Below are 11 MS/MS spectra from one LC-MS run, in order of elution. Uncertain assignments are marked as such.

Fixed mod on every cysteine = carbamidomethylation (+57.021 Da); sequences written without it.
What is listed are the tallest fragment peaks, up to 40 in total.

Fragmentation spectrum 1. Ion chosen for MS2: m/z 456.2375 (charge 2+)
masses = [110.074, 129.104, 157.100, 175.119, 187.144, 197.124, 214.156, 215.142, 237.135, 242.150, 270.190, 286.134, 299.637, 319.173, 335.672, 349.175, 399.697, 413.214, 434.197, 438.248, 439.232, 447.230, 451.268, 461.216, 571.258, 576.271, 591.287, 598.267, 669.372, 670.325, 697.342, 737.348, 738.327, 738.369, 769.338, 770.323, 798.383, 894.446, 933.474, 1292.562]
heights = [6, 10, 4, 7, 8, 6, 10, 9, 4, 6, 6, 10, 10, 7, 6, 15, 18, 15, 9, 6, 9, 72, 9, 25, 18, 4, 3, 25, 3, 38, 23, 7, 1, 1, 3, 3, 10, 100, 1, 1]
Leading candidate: ITVHNGDR
Confidence: medium, 80%
Close rivals: something else - very low, 20%
Measured neutral mass: 910.460 Da
Assignments:
m/z 175.119: y1
m/z 461.216: y4
m/z 598.267: y5
m/z 299.637: y5²⁺
m/z 697.342: y6
m/z 349.175: y6²⁺
m/z 798.383: y7
m/z 399.697: y7²⁺
m/z 215.142: b2
m/z 451.268: b4
m/z 737.348: b7
m/z 187.144: a2
m/z 447.230: prec-H2O²⁺
m/z 237.135: internal VH
m/z 110.074: H immonium
Probable second peptide in the scan: QIVHDSGR, 2+, precursor 456.24. Ions: b2 242.150, y3 319.173, y4 434.197, y5 571.258, y6 670.325

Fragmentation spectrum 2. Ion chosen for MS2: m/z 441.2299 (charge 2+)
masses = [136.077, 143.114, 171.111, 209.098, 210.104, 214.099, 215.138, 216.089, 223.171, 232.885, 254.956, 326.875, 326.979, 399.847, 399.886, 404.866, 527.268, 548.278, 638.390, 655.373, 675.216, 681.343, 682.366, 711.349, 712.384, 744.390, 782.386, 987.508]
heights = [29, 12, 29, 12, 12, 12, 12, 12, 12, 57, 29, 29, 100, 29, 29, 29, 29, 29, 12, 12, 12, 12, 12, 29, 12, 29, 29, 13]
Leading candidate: none found
Measured neutral mass: 880.445 Da

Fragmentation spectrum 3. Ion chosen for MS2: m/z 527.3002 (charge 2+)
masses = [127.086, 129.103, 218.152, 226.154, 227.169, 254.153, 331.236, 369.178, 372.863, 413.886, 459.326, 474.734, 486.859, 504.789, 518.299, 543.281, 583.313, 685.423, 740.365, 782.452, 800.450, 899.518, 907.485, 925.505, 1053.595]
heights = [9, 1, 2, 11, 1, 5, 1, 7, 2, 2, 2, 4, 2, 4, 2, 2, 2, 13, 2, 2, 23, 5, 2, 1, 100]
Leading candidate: KPEVPNELK
Confidence: low, 60%
Close rivals: PPSSAPSLVAK - very low, 5%; something else - very low, 35%
Another sequence also explains some of the peaks.
Measured neutral mass: 1052.586 Da
Assignments, taking the likeliest candidate:
m/z 925.505: y8
m/z 226.154: b2
m/z 907.485: b8
m/z 129.103: y1-H2O
m/z 583.313: y5-NH3
m/z 518.299: prec-H2O²⁺
m/z 1053.595: prec

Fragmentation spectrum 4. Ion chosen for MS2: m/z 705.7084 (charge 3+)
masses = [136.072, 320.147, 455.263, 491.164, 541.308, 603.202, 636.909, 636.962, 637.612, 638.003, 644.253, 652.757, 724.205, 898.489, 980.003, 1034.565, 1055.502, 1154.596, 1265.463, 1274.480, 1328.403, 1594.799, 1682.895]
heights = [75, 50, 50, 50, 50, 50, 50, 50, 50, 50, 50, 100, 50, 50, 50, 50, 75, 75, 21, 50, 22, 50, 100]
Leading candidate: VGYIAQHALQHVEQHKEK
Confidence: low, 60%
Close rivals: something else - low, 40%
Measured neutral mass: 2114.103 Da
Assignments:
m/z 541.308: y4
m/z 1682.895: y14
m/z 898.489: y15²⁺
m/z 980.003: y16²⁺
m/z 1594.799: y13-NH3

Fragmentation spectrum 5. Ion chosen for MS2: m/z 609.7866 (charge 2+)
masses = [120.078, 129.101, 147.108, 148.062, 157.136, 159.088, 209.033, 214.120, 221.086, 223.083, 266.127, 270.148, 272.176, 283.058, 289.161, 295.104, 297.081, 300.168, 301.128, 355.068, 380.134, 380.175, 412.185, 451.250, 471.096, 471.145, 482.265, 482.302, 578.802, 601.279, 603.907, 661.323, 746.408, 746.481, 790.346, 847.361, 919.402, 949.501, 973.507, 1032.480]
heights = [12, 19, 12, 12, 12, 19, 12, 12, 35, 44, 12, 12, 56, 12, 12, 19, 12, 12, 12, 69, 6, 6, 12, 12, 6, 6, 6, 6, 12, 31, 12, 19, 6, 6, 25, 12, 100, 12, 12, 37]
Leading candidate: WIEENPDSTK
Confidence: medium, 75%
Close rivals: something else - very low, 25%
Measured neutral mass: 1217.559 Da
Assignments:
m/z 661.323: y6
m/z 790.346: y7
m/z 919.402: y8
m/z 1032.480: y9
m/z 300.168: b2
m/z 129.101: y1-H2O
m/z 272.176: a2
m/z 601.279: prec-NH3²⁺

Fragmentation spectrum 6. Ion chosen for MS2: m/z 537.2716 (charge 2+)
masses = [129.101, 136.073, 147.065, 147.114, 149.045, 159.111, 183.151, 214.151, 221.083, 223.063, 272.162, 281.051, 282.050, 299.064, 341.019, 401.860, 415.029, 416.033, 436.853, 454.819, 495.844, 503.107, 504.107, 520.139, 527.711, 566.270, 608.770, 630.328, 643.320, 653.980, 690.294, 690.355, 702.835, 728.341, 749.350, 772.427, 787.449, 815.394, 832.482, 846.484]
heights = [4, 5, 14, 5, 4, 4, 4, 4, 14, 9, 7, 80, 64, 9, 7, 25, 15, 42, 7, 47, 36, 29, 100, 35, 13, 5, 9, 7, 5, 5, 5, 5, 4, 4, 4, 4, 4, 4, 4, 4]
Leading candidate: none found
Measured neutral mass: 1072.529 Da

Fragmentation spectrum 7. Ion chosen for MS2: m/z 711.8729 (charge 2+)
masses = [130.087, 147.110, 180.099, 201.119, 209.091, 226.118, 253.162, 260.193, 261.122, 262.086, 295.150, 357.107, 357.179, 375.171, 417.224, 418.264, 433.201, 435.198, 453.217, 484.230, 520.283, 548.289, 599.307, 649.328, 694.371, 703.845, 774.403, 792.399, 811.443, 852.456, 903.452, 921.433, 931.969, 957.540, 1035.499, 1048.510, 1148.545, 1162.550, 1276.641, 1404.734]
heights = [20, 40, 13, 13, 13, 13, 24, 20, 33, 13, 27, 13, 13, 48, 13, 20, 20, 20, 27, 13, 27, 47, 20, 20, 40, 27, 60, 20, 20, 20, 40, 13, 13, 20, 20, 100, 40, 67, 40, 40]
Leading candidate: IRFELDEMNKK
Confidence: low, 60%
Close rivals: something else - low, 40%
Measured neutral mass: 1421.731 Da
Assignments:
m/z 147.110: y1
m/z 520.283: y4
m/z 649.328: y5
m/z 774.403: b6
m/z 903.452: b7
m/z 1148.545: b9
m/z 1276.641: b10
m/z 130.087: y1-NH3
m/z 253.162: b2-NH3

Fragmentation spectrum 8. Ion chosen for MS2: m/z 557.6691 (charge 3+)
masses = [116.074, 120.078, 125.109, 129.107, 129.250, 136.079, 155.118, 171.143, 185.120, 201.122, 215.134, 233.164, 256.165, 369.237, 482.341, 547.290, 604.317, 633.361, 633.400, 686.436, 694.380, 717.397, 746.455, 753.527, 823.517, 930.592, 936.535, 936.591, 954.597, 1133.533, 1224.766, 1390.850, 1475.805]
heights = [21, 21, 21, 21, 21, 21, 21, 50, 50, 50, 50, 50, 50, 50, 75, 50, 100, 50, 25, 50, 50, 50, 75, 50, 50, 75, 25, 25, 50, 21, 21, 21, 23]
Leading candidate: SKAVVALATLIGFQPR
Confidence: low, 60%
Close rivals: something else - low, 40%
Measured neutral mass: 1669.985 Da
Assignments:
m/z 547.290: y4
m/z 604.317: y5
m/z 717.397: y6
m/z 954.597: b10
m/z 823.517: b9-H2O
m/z 936.591: b10-H2O
m/z 256.165: internal ALA
m/z 120.078: F immonium

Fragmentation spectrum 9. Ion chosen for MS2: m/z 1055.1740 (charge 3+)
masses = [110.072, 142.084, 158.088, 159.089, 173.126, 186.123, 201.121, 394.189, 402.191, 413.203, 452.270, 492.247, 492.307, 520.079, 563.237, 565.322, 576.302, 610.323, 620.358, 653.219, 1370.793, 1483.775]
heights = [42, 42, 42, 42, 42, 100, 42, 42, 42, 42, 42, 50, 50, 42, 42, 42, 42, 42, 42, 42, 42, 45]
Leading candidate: not identified
Measured neutral mass: 3162.500 Da

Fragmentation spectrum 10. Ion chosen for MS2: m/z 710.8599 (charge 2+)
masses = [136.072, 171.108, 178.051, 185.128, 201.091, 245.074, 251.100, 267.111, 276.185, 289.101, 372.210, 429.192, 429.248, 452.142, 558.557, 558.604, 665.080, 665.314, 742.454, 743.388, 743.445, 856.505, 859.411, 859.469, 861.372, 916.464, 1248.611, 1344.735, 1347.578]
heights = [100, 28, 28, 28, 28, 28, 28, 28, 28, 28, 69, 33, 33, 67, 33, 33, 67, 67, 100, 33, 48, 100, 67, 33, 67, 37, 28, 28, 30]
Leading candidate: (ac)-MDYINSILGPQK
Confidence: low, 50%
Close rivals: something else - low, 50%
Measured neutral mass: 1419.705 Da
Assignments:
m/z 429.248: y4
m/z 742.454: y7
m/z 856.505: y8
m/z 452.142: b3
m/z 861.372: b7-H2O

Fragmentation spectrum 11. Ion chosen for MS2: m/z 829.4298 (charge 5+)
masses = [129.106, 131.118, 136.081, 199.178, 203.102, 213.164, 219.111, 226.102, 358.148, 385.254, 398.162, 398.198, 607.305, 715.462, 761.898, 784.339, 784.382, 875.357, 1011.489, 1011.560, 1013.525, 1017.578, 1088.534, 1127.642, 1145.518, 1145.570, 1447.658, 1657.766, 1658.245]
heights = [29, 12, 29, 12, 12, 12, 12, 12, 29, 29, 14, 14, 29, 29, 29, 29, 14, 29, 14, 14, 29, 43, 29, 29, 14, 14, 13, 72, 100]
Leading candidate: no peptide assigned
Measured neutral mass: 4142.113 Da

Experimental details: Sample conditions: organism: Schwanniomyces etchellsii; strain: CECT 11406; material: yeast cells. Protease for the digest: trypsin. Instrument of acquisition: TripleTOF 6600+.